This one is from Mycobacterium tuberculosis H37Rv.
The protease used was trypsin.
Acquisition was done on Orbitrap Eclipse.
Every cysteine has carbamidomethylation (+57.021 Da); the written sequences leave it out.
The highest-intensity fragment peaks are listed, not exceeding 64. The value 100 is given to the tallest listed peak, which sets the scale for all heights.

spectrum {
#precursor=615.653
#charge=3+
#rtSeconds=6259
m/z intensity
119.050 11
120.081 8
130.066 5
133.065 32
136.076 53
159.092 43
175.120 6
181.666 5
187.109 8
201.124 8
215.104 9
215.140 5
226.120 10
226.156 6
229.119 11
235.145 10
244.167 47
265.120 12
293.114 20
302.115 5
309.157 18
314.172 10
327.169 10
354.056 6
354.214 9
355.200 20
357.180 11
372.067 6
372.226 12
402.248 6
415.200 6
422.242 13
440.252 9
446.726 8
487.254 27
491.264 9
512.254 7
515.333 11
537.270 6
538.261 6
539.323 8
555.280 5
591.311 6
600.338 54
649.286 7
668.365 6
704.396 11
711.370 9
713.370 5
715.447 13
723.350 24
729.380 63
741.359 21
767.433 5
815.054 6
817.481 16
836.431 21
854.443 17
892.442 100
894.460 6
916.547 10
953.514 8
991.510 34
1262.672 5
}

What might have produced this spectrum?
LDWPAGTIVYEIDQPK
Certainty: confident, 99%

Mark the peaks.
136.076 imm Y | 159.092 imm W | 201.124 a2 | 215.140 internal-TI | 226.120 internal-QP | 226.156 y2-H2O | 229.119 b2 | 244.167 y2 | 265.120 internal-YE-CO | 293.114 internal-YE | 302.115 internal-DW | 327.169 internal-PAGT | 354.214 y3-H2O | 355.200 y3-NH3 | 357.180 internal-IDQ | 372.226 y3 | 415.200 b3 | 440.252 internal-PAGTI | 446.726 y7 2+ | 487.254 y4 | 512.254 b4 | 539.323 internal-PAGTIV | 600.338 y5 | 711.370 y6-H2O | 713.370 a7 | 723.350 b7-H2O | 729.380 y6 | 741.359 b7 | 836.431 b8-H2O | 854.443 b8 | 892.442 y7 | 953.514 b9 | 991.510 y8 | 1262.672 y11
Probably co-isolated: DVVVLLDSITR, charge 2, m/z 615.36; its peaks: 175.120 y1 | 215.104 b2 | 314.172 b3 | 591.311 y5 | 704.396 y6 | 817.481 y7 | 916.547 y8